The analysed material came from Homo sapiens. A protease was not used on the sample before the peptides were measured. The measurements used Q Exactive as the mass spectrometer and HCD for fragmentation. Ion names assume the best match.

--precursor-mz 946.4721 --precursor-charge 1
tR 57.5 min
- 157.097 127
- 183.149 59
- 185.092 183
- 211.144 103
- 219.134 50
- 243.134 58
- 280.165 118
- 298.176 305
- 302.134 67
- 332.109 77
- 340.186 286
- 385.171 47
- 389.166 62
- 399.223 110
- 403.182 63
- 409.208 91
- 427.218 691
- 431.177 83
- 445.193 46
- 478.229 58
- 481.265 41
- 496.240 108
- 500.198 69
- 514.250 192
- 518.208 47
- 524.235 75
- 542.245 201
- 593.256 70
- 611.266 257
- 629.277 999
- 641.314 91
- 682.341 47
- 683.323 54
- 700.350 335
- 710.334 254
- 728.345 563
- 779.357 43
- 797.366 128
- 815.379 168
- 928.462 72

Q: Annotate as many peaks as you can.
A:
mz,ion
219.13,y2 +SL
185.09,b2 +SP
298.18,b3 +L
427.22,b4 +E
514.25,b5 +S
629.28,b6 +D
728.35,b7 +V
815.38,b8 +S
409.21,b4-H2O
496.24,b5-H2O
611.27,b6-H2O
710.33,b7-H2O
797.37,b8-H2O
157.10,a2
399.22,a4
700.35,a7
928.46,parent-H2O
183.15,internal PL-CO
211.14,internal PL
243.13,internal LE
302.13,internal SDV
332.11,internal ESD
340.19,internal PLE
389.17,internal SDVS
431.18,internal ESDV
445.19,internal LESD
542.25,internal PLESD
641.31,internal PLESDV

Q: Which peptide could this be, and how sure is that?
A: SPLESDVSL [99%]

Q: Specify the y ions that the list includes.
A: y2.

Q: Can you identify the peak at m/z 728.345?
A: m/z 728.345, ion b7, the first 7 residues (SPLESDV), charge 1+.

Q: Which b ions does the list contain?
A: b2, b3, b4, b5, b6, b7 and b8.